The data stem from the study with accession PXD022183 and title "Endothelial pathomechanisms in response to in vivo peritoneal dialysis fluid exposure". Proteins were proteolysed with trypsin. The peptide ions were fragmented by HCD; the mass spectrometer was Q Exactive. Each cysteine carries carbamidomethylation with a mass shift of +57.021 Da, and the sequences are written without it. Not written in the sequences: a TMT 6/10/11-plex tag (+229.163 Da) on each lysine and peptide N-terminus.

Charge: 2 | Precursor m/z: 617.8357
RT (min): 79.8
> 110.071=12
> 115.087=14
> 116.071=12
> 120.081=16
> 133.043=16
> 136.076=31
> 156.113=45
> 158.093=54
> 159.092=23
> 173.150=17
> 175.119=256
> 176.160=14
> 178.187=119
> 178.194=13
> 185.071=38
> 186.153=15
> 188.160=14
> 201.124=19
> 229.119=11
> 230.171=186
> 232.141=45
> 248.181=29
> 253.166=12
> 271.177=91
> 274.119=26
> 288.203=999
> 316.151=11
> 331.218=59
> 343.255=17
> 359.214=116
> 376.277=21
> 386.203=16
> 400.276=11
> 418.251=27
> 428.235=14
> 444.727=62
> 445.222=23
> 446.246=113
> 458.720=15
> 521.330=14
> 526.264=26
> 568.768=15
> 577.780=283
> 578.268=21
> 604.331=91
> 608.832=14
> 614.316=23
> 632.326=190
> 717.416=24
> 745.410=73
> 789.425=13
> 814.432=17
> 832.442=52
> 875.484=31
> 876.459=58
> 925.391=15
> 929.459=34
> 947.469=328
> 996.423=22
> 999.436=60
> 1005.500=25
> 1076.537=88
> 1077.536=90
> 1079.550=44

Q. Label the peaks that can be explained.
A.
mz,ion
158.09,y1-NH3
159.09,immonium W
175.12,y1
201.12,int. IS
229.12,int. DI
230.17,cleaved tag
271.18,y2-NH3
274.12,int. SW
288.20,y2
316.15,int. ISD
331.22,a1
359.21,b1
386.20,y3-NH3
418.25,a2
428.24,b2-H2O
446.25,b2
604.33,a3
608.83,p-H2O 2+
614.32,b3-H2O
632.33,b3
717.42,a4
745.41,b4
789.43,y6
814.43,b5-H2O
832.44,b5
876.46,y7
929.46,b6-H2O
947.47,b6

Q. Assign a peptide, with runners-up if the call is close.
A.
1. ESWISDIR	99%